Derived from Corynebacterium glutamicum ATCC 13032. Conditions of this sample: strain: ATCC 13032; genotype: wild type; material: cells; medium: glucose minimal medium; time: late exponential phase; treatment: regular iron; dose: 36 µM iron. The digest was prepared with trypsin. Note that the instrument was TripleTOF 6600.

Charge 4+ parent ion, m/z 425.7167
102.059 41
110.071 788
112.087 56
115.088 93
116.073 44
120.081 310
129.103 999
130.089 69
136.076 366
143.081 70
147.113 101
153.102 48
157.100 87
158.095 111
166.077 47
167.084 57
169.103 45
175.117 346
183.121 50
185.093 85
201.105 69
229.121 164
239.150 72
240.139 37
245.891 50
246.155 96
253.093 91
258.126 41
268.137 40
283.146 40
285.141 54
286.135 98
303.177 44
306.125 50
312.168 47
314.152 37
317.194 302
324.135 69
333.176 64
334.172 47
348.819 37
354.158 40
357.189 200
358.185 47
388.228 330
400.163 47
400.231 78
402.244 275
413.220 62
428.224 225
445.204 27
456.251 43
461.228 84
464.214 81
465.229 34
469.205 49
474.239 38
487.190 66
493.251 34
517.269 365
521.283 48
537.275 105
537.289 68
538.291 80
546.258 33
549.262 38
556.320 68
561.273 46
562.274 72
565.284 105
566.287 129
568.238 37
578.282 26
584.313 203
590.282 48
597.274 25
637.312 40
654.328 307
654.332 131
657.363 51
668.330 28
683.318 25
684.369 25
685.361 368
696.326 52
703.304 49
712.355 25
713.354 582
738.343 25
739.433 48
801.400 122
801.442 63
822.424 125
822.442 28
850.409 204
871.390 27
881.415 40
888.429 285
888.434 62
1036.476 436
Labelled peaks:
- y1 +R, 175.117
- y2 +A, 246.155
- y3 +A, 317.194
- y4 +A, 388.228
- b4, 456.251
- b5 +Q, 584.313
- b6 +E, 713.354
- b7 +H, 850.409
- b8++ +A, 461.228
- b9 +D, 1036.476
- y1-NH3, 158.095
- b2-NH3, 239.150
- b6-NH3, 696.326
- b12-H2O++, 683.318
- a5, 556.320
- a6, 685.361
- internal-HADY, 487.190
- immonium H, 110.071
- immonium R-NH3, 112.087
- immonium Y, 136.076
Sequence: VREAQEHADYIAAAR - 99%
Mods: none
Formula: C72H114N24O24
Error: -3.6 ppm
Cleavages seen: 10 of 14
Species: Corynebacterium glutamicum
Observed mass: 1698.838 Da
Probable co-eluting peptide: YKPSFHDVQR [z=3] - y2 303.177, y3 402.244, y4 517.269, y5 654.328, y6 801.400, y7 888.429